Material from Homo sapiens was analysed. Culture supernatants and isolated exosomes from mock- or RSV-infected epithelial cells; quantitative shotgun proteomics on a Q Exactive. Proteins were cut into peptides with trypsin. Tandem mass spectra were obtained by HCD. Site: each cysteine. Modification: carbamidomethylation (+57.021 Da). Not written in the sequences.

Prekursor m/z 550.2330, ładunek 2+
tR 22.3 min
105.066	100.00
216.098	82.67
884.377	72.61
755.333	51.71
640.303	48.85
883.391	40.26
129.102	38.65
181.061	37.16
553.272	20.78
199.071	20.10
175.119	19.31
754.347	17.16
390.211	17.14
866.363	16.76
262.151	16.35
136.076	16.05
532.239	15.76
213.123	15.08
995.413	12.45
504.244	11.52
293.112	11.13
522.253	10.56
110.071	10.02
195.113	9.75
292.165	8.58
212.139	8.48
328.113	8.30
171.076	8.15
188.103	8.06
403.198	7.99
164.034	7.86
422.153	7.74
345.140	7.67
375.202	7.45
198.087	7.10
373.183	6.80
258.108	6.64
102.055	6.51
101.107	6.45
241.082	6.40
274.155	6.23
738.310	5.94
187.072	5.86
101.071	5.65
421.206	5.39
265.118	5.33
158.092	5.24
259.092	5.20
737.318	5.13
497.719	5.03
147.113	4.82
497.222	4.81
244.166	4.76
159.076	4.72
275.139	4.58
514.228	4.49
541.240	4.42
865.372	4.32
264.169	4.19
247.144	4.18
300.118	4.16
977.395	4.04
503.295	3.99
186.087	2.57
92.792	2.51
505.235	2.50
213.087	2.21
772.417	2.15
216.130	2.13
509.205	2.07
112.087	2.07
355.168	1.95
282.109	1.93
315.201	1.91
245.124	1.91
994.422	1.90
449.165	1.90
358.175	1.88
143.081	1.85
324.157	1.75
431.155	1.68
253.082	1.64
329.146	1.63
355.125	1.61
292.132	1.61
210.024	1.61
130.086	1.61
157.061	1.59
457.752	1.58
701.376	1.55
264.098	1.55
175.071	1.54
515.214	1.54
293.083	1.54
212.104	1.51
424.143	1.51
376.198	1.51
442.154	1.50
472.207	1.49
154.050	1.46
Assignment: SQEN[+0.9840]SYQSR (very likely, 90%)
Modifications: deamidation on N4
Chemical formula: C43H66N14O20
Error: -5.8 ppm
Explained intensity: 47%
Bonds covered: 7 of 8
Protein: Laminin subunit gamma-2 (LAMC2, Q13753)
Observed mass: 1098.451 Da
Order not shown by the fragments: S1-Q2
Annotated peaks: 101.071 = immonium Q, 102.055 = immonium E, 112.087 = immonium R-NH3, 136.076 = immonium Y, 158.092 = y1-NH3, 175.119 = y1, 188.103 = a2, 198.087 = b2-H2O, 199.071 = b2-NH3, 216.098 = b2, 245.124 = y2-NH3, 262.151 = y2, 328.113 = b3-NH3, 345.140 = b3, 373.183 = y3-NH3, 390.211 = y3, 442.154 = b4-H2O, 497.719 = y8-H2O++, 553.272 = y4, 640.303 = y5, 737.318 = y6-H2O, 738.310 = y6-NH3, 755.333 = y6, 866.363 = y7-H2O, 884.377 = y7, 994.422 = y8-H2O, 995.413 = y8-NH3
Likely also present: DAAAAKEEAPK (2+, m/z 550.78): 147.113 = y1, 187.072 = b2, 244.166 = y2, 258.108 = b3, 315.201 = y3, 329.146 = b4, 772.417 = y7